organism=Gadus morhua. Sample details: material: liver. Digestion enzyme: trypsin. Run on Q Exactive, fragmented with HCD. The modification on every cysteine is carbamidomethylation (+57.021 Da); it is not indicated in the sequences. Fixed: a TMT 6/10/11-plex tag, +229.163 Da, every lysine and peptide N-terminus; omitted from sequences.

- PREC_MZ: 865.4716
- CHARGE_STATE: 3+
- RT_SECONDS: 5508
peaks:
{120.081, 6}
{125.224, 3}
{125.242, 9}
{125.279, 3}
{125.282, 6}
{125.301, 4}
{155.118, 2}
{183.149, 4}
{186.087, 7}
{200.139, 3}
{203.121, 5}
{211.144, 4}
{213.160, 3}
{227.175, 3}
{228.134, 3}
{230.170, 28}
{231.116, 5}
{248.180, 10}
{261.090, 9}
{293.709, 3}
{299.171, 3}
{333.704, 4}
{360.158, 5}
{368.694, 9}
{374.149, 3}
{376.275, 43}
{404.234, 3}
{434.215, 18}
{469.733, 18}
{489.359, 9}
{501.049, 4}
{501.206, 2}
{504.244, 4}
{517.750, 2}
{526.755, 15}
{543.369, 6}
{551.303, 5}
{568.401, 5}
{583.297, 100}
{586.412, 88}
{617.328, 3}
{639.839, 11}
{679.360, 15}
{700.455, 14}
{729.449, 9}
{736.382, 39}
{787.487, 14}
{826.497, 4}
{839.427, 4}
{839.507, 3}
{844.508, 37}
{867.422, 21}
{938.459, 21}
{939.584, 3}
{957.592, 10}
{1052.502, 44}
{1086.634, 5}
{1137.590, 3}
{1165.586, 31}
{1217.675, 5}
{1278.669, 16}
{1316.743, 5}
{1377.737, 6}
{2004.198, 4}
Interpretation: SSFQGMANLIVMELGSNPLK
Probability: 0.99
Other candidates: none found
Modifications: only the fixed ones | Chemical formula: C109[13C]8H194N26[15N]2O33S2 | Mass error: -3.2 ppm | Matched intensity: 69% | Taxon: Gadus morhua | Neutral mass: 2593.393 Da
Ion assignments:
  586.412 y3+
  1052.502 b8+
  376.275 y1+
  736.382 b5+
  844.508 y6+
  1165.586 b9+
  230.170 cleaved tag
  867.422 b6+
  938.459 b7+
  1278.669 b10+
  679.360 b4+
  787.487 y5+
  700.455 y4+
  957.592 y7+
  261.090 internal ME
  489.359 y2+
  186.087 internal QG
  1377.737 b11+
  120.081 imm. F
  551.303 b3+
  231.116 internal VM
  1086.634 y8+
  1217.675 y9+
  568.401 y3-H2O+
  203.121 internal VM-CO
  1316.743 y10+
  360.158 internal VME
  839.427 a6+
  183.149 internal PL-CO
  826.497 y6-H2O+
  211.144 internal PL
  939.584 y7-H2O+
  404.234 b2+
  374.149 internal GMAN
  299.171 internal ANL
  228.134 internal NL
  200.139 internal NL-CO
  227.175 internal LI
  293.709 y3++
  213.160 internal IV
  1137.590 a9+